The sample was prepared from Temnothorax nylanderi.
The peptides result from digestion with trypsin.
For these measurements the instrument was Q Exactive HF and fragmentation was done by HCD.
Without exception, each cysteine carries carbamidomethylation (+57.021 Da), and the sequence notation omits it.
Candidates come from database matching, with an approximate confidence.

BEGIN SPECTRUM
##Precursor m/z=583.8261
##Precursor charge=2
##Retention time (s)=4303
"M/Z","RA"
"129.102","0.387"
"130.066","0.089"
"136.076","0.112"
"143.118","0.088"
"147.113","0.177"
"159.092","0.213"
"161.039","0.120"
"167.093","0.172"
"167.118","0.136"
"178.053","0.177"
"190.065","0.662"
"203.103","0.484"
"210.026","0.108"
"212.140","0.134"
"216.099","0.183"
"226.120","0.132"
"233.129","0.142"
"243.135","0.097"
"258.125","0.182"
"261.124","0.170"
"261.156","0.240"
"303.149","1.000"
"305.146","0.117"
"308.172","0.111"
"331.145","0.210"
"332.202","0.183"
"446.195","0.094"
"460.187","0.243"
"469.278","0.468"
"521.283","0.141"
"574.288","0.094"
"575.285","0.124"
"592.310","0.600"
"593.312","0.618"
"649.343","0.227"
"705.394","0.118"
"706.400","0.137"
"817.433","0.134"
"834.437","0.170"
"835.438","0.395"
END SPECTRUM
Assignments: [(147.113, "y1 +K"), (469.278, "y4 +PPQ"), (129.102, "y1-H2O")]
Likeliest peptide: GDLGIEIPPQK
Estimated confidence: 60%
Neutral mass: 1165.638 Da